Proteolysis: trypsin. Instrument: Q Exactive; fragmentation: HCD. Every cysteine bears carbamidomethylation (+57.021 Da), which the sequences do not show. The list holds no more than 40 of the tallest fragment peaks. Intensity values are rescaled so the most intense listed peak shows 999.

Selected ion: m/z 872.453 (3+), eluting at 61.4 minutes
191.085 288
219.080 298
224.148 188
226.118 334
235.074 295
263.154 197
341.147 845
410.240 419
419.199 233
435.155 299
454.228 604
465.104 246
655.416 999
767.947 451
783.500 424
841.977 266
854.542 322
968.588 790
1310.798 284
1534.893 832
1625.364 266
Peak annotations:
- 191.085: internal M(ox)A-CO
- 219.080: internal M(ox)A
- 226.118: internal PQ
- 235.074: internal SM(ox)
- 341.147: internal PQD
- 410.240: internal PVAAA
- 419.199: b(4)
- 435.155: internal SM(ox)AE
- 454.228: internal PQDL
- 655.416: y(7)
- 767.947: y(15)++
- 783.500: y(8)
- 854.542: y(9)
- 968.588: y(10)
- 1534.893: y(15)
Proposed peptide: LSM(ox)AESEGLM(ox)PQDLINAKPVAAAVK
Match confidence: high, 90%
Alternative assignments: none found
Modified residues: oxidation on M3 and oxidation on M10; Formula: C112H191N29O38S2; Theoretical neutral mass: 2614.3346 Da; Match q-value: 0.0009